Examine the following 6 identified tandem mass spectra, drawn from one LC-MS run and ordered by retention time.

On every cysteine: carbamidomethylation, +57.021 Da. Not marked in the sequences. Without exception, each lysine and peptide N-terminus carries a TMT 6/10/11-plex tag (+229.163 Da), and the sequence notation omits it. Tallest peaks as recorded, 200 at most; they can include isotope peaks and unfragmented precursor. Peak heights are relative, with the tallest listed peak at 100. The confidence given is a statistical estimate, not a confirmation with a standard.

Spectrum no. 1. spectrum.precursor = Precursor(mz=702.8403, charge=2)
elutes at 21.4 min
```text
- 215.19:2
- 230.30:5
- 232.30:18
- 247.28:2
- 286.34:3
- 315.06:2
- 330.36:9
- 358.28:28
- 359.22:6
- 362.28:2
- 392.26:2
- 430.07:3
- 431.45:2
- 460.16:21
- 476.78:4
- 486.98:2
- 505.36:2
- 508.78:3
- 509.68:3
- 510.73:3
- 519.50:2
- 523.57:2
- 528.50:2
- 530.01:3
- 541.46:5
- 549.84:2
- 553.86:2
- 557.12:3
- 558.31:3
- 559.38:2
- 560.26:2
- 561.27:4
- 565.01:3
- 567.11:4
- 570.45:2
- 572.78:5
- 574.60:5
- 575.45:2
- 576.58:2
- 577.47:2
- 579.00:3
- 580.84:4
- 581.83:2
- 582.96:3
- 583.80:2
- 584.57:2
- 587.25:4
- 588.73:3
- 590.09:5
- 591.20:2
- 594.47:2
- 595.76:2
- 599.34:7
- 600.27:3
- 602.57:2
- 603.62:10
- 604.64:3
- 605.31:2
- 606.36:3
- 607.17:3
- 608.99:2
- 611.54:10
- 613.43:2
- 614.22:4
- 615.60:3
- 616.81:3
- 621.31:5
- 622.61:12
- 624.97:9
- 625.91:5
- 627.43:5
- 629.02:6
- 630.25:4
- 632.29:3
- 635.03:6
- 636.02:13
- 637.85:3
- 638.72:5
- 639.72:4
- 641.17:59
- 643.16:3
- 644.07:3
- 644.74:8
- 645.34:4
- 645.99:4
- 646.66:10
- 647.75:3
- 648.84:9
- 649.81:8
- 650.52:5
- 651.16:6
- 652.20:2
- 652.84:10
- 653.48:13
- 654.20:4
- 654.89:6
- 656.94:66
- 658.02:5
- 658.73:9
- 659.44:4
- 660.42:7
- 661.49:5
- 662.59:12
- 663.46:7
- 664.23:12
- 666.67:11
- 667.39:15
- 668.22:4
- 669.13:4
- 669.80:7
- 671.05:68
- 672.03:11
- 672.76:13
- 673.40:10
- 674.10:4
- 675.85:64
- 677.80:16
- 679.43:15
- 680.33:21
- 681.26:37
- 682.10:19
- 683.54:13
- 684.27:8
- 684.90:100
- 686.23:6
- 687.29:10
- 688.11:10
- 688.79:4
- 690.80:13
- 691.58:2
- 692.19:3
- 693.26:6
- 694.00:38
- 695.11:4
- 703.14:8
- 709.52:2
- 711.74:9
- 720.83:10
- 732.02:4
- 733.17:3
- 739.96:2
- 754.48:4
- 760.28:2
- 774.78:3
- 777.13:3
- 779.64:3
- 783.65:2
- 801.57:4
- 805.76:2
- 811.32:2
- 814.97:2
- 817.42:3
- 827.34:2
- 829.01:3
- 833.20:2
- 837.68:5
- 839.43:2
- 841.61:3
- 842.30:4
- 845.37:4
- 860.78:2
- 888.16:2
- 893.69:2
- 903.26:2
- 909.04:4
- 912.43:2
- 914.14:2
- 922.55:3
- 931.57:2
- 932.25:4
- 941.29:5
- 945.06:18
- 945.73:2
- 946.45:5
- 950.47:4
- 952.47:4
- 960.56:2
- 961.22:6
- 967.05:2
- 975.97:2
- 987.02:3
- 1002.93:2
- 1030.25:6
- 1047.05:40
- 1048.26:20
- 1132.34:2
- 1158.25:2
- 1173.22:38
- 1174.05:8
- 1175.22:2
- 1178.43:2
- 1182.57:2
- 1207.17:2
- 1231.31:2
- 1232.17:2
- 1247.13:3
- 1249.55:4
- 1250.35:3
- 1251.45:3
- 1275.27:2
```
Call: QPGCTGDLDGR (90%)
Identified fragments:
mz,ion
232.30,y2
330.36,a1
358.28,b1
359.22,b1 iso1
460.16,y4
614.22,y6-H2O
632.29,y6
654.20,b4-H2O
694.00,precursor-H2O 2+
1047.05,y10
1173.22,b9
1174.05,b9 iso1

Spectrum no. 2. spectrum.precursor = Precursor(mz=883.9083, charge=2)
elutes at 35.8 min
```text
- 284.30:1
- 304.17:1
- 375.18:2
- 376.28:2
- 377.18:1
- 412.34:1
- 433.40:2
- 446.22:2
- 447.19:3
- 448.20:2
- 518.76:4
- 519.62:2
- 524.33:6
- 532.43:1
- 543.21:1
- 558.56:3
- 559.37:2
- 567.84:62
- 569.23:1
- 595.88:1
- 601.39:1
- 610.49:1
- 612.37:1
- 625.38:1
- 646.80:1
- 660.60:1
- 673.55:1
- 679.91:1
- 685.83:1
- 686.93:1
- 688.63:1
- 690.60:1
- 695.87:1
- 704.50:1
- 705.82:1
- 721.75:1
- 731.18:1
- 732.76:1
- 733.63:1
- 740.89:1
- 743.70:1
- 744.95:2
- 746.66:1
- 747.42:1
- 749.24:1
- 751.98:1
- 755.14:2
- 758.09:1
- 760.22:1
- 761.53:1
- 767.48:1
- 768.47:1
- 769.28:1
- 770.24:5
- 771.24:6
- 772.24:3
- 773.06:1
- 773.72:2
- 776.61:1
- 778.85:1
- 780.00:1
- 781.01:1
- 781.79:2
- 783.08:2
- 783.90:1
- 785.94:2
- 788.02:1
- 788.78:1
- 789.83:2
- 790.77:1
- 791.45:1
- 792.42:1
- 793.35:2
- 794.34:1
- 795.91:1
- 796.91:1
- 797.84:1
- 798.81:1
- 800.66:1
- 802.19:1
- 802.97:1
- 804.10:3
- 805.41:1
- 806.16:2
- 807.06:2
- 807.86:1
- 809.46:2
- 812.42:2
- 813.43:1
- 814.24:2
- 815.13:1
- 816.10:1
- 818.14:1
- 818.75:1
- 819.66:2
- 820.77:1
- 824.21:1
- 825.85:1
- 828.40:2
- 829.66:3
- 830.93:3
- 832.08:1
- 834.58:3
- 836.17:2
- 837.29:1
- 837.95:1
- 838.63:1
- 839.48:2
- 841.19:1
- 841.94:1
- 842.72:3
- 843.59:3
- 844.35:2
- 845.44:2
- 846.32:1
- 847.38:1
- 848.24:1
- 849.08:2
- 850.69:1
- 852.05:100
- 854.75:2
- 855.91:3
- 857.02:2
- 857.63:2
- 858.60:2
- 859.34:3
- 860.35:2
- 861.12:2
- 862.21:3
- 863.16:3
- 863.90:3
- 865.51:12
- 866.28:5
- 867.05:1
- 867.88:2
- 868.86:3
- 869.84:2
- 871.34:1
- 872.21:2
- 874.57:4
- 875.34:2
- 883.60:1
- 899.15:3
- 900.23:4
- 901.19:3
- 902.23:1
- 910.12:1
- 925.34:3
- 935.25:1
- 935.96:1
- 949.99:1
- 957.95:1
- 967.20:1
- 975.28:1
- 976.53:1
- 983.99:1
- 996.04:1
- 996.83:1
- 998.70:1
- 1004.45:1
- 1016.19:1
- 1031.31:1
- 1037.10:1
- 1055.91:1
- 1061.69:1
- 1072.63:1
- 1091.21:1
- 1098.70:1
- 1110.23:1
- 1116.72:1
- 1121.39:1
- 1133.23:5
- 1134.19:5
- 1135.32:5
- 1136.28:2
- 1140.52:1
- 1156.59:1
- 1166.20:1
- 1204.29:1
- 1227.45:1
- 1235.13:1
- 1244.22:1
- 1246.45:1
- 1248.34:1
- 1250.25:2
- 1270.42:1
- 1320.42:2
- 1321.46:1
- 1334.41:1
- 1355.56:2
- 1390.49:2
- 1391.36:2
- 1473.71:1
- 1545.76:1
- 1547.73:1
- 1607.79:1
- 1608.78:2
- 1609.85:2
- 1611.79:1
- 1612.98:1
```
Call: M[Oxidation]CCCTYNVGK (90%)
Identified fragments:
mz,ion
376.28,y1
809.46,y5
839.48,b4-H2O

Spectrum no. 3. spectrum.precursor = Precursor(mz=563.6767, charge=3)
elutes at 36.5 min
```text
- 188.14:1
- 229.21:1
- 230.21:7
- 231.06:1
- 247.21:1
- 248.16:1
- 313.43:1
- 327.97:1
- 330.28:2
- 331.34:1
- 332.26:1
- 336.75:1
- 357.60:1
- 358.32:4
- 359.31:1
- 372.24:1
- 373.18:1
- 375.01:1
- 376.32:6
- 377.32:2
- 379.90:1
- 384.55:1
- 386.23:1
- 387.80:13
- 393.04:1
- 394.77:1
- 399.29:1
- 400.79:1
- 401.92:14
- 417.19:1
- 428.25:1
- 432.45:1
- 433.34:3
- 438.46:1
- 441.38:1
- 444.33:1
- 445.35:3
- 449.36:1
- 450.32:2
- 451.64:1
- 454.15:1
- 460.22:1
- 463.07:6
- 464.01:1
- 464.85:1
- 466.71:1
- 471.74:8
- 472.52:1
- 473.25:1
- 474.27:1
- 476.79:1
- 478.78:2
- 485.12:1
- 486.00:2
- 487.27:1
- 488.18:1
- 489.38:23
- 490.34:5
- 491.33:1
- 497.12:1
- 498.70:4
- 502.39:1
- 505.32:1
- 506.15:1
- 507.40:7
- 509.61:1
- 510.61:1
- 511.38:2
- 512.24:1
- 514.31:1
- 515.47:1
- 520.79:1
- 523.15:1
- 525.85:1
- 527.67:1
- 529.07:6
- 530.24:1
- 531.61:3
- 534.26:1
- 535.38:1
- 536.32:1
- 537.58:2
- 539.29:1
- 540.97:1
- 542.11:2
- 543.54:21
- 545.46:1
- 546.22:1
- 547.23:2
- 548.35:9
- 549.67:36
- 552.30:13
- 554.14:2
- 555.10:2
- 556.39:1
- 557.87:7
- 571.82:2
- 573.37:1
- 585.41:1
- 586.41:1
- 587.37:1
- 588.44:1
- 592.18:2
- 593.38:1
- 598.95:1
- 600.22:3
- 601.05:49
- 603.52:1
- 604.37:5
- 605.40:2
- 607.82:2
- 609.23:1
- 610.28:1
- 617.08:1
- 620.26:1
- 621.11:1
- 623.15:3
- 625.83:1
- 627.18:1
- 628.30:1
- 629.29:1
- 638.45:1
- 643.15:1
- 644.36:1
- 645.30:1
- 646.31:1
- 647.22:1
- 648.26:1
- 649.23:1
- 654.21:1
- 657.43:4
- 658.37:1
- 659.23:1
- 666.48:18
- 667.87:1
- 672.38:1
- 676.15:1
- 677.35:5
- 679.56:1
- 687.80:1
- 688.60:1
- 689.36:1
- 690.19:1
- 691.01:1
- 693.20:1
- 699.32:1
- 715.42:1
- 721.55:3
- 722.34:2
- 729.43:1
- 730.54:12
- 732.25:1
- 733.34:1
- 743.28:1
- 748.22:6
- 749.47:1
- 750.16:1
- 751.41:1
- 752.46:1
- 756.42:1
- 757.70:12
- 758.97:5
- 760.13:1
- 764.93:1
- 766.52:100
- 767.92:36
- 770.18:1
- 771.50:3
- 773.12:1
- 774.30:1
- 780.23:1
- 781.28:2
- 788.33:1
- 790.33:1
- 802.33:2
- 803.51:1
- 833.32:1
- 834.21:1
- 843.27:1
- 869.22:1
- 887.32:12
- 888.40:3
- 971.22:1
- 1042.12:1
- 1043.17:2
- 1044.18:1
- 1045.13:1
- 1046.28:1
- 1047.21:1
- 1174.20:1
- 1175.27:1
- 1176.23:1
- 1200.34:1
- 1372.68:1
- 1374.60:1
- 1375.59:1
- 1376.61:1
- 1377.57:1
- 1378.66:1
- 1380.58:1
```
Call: QSKPGEDLK (99%)
Identified fragments:
mz,ion
330.28,a1
376.32,y1
377.32,y1 iso1
401.92,b3 2+
445.35,b2
489.38,y2
490.34,y2 iso1
543.54,b6 2+
557.87,precursor-H2O 3+
601.05,b7 2+
604.37,y3
605.40,y3 iso1
623.15,y7 2+
666.48,y8 2+
887.32,y6
888.40,y6 iso1

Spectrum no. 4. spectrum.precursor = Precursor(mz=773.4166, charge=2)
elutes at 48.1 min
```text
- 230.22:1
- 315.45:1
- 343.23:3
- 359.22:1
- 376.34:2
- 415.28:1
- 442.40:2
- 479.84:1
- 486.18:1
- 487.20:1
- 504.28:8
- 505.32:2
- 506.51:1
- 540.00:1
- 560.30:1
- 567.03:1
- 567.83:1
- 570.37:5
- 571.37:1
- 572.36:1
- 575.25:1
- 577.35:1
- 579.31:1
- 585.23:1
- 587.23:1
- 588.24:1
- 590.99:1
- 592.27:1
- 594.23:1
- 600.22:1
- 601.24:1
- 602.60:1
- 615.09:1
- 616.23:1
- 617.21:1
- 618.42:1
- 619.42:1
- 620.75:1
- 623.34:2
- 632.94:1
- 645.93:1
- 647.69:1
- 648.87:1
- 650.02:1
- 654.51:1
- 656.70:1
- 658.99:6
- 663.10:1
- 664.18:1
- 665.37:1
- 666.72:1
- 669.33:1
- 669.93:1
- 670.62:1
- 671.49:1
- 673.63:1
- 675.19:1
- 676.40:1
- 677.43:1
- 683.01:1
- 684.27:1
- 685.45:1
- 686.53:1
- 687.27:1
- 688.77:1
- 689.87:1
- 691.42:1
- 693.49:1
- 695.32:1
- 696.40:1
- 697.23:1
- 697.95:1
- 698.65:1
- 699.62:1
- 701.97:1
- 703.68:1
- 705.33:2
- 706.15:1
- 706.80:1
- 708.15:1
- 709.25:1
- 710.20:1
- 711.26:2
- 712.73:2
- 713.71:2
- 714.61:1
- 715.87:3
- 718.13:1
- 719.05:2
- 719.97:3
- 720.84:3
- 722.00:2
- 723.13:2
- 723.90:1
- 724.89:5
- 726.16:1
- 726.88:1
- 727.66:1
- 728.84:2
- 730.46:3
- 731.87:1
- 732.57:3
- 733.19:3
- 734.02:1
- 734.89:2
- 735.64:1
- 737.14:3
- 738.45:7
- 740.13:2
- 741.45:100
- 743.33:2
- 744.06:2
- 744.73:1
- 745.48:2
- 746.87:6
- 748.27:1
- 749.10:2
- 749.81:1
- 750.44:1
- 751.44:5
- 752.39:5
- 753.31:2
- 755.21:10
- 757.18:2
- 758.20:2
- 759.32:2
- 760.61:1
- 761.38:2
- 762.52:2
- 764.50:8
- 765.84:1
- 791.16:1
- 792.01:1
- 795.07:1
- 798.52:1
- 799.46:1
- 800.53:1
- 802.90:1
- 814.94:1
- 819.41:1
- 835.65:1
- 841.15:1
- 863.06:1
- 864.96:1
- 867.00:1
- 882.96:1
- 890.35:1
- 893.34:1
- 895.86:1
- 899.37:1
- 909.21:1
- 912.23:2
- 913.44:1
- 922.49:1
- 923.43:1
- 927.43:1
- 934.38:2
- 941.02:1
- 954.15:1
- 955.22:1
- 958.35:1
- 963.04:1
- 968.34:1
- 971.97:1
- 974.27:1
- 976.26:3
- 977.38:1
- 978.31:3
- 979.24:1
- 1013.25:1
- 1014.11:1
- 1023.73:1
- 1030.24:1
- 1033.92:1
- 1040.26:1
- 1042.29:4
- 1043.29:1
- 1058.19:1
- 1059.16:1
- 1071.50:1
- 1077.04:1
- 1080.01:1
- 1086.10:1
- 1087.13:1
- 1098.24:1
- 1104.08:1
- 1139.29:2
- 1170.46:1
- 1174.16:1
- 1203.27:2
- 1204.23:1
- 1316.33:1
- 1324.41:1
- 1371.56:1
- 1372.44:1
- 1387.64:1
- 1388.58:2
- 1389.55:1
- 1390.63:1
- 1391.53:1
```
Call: IVQPM[Oxidation]IDQSNR (90%)
Identified fragments:
mz,ion
343.23,b1
442.40,b2
504.28,y4
505.32,y4 iso1
570.37,b3
571.37,b3 iso1
764.50,precursor-H2O 2+
976.26,y8
977.38,y8 iso1

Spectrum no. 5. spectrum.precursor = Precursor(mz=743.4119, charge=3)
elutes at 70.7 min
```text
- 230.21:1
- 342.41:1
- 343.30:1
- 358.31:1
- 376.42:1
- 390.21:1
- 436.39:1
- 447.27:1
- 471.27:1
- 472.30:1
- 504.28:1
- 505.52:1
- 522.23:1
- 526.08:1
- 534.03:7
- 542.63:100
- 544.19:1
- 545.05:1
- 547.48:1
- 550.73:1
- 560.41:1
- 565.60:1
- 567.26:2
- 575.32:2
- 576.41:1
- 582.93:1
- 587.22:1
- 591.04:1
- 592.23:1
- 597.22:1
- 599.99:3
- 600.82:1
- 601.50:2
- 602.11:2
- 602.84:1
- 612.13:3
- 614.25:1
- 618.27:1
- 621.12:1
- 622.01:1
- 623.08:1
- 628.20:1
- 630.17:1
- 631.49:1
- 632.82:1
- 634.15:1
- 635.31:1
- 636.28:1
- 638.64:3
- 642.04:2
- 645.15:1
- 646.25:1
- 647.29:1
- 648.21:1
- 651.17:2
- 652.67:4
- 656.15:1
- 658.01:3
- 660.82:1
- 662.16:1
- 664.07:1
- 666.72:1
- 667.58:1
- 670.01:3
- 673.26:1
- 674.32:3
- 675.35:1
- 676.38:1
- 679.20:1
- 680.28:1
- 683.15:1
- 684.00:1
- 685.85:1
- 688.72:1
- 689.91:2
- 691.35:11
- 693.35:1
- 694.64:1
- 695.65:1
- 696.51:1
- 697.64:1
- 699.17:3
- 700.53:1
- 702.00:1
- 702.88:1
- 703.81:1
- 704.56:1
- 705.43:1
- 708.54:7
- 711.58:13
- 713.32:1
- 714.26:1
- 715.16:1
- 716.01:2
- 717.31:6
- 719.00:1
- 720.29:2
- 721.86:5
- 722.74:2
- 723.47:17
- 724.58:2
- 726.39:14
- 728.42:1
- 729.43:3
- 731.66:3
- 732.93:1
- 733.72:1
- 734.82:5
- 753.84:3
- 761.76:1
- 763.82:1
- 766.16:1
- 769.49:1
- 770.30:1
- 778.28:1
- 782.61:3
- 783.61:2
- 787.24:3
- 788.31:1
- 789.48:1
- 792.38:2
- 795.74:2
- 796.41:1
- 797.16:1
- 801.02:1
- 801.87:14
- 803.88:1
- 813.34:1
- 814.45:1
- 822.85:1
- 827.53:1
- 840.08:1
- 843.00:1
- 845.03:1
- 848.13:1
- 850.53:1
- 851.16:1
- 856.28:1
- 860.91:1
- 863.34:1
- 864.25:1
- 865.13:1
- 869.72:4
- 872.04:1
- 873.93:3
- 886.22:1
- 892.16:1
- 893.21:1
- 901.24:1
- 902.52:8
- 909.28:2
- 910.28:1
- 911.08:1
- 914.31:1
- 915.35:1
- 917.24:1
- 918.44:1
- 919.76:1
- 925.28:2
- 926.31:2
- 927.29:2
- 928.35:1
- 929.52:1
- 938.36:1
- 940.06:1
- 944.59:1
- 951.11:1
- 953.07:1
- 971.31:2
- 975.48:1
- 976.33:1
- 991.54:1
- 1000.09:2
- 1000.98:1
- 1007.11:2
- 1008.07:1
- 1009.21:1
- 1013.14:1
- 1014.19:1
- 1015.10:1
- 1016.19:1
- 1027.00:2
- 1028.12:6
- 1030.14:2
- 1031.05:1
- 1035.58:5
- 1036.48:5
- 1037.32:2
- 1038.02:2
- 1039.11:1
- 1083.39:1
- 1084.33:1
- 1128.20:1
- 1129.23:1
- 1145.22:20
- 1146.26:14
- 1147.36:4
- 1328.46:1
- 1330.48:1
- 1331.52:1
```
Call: CNAVINEDPNNKLIR (95%)
Identified fragments:
mz,ion
542.63,y7 2+
599.99,y8 2+
674.32,b4
675.35,b4 iso1
787.24,b5
788.31,b5 iso1
1145.22,b8
1146.26,b8 iso1

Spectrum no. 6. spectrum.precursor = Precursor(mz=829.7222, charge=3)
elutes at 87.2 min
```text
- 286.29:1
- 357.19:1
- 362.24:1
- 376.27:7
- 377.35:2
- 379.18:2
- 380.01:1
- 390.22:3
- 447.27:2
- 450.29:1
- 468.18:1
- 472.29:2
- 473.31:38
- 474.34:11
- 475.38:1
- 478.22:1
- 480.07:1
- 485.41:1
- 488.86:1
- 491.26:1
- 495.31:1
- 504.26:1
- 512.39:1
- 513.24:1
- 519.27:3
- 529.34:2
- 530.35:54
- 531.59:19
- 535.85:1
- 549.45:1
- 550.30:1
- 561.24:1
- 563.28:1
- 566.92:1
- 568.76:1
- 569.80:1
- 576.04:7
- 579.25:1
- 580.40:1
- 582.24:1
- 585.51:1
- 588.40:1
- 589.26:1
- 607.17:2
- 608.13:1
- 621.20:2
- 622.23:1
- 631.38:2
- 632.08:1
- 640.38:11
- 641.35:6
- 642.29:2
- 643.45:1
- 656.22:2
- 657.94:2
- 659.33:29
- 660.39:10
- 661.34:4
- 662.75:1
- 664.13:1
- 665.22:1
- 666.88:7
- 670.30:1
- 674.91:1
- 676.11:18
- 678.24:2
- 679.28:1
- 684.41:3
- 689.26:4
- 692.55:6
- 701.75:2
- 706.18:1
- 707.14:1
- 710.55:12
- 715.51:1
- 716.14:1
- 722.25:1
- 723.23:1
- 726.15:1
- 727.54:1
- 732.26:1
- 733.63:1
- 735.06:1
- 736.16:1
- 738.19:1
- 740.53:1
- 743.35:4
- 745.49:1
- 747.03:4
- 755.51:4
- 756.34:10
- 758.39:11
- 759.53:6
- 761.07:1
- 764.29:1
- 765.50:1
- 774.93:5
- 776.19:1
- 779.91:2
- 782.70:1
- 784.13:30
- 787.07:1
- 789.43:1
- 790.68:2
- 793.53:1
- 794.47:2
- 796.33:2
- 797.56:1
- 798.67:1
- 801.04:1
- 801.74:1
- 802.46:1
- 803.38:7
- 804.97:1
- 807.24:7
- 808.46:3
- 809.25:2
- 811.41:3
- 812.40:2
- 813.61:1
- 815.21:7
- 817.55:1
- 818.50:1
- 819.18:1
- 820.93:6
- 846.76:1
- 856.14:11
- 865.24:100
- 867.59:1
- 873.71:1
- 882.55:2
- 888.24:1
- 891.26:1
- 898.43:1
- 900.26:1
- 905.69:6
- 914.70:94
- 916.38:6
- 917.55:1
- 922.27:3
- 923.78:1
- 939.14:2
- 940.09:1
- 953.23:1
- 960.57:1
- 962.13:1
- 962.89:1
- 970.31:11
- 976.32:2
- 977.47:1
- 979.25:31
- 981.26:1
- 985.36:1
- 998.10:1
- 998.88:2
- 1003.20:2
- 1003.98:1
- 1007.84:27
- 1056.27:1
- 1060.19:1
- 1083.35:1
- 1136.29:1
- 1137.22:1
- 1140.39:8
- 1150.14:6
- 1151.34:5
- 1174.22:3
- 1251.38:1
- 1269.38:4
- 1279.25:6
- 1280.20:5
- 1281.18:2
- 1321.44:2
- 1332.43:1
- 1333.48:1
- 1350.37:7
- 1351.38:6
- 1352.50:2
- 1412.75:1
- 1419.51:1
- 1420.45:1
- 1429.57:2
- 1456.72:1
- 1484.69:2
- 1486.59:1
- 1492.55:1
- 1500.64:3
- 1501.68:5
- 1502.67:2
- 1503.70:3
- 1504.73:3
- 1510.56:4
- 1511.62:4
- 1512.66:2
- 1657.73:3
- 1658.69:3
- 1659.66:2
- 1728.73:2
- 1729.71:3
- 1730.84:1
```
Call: SFDAYYCSGACQFPMPK (85%)
Identified fragments:
mz,ion
376.27,y1
377.35,y1 iso1
473.31,y2
474.34,y2 iso1
676.11,b10 2+ or y10 2+
684.41,y4-NH3
756.34,y11 2+ or b11 2+
811.41,b12-H2O 2+
1007.84,b15 2+
1657.73,y12-NH3
1658.69,y12-NH3 iso1

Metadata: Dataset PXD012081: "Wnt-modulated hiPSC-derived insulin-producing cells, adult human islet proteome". Sample species: Homo sapiens. Sample details: run type: fraction series; material: hiPSC-derived pancreatic endocrine cells and adult pancreatic islets (mixed in TMT pool); extract: basic pH reversed-phase peptide fraction. Proteins were subjected to digestion with trypsin. MS2 spectra: CID, acquired on Orbitrap Fusion. MS2 resolution: low (0.5 m/z tolerance).